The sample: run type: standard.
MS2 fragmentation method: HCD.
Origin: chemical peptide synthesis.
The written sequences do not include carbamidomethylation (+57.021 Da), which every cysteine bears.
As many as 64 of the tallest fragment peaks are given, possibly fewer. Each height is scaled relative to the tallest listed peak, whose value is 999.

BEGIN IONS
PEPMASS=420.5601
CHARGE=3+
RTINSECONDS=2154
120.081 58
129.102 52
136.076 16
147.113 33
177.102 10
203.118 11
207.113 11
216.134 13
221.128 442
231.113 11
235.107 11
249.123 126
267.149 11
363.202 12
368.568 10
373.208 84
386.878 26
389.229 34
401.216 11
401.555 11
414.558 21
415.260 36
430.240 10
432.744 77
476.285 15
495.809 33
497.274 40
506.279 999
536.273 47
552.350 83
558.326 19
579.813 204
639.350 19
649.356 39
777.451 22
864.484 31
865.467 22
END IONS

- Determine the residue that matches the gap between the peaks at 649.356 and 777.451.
  The step is 128.095; lysine (K) has residue mass 128.095 and matches it.

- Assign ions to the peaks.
  147.113: y1
373.208: y3
536.273: y4
649.356: y5
777.451: y6
389.229: y6++
864.484: y7
432.744: y7++
506.279: y8++
579.813: y9++
386.878: y9+++
249.123: b2
129.102: y1-H2O
497.274: y8-H2O++
231.113: b2-H2O
221.128: a2
414.558: p-H2O+++
207.113: int FS-CO
216.134: int SK
235.107: int FS
363.202: int FSK
476.285: int FSKL
120.081: imm. F
136.076: imm. Y

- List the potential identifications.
  TFFSKLYPEK, probability 0.99